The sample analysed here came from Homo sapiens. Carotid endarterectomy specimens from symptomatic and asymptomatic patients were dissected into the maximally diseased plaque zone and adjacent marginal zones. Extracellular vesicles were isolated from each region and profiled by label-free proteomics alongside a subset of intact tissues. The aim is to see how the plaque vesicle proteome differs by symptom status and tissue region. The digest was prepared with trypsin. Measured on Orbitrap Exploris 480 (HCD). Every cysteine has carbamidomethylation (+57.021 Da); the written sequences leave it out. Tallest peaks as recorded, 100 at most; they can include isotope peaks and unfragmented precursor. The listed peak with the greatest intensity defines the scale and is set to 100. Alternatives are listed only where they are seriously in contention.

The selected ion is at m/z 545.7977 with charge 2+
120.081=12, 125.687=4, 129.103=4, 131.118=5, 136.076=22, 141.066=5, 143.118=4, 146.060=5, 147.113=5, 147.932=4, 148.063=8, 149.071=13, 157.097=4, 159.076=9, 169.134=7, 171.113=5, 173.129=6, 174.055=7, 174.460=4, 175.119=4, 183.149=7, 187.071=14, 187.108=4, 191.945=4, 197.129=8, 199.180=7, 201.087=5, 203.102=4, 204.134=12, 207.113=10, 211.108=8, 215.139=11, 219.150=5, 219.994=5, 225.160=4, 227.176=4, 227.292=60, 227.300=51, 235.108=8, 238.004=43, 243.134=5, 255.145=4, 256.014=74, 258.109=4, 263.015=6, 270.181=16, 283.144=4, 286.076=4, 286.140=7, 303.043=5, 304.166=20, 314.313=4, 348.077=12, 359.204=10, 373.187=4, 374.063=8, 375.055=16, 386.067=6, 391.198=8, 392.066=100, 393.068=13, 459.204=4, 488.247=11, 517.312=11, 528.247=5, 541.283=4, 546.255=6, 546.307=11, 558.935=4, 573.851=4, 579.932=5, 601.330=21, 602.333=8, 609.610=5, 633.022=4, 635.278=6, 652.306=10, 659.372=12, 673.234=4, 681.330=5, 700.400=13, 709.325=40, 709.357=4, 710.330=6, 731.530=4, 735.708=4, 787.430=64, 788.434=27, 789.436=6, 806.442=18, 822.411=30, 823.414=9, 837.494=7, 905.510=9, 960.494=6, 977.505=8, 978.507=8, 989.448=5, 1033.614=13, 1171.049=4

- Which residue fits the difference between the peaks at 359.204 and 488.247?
  The residue matching the gap of 129.043 is glutamate (E), residue mass 129.043.

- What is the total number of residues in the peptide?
  The peptide has 9 residues.

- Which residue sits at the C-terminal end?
  It is arginine (R).

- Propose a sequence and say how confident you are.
  - IW[+3.9949]SVLESPR 90%

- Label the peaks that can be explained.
  787.430 [y7], 788.434 [y7 isotope], 601.330 [y5], 304.166 [b2], 700.400 [y6], 488.247 [y4], 359.204 [y3], 602.333 [y5 isotope], 391.198 [b3], 978.507 [y8 isotope], 977.505 [y8], 789.436 [y7 2nd isotope], 373.187 [b3-H2O], 255.145 [y2-NH3], 175.119 [y1]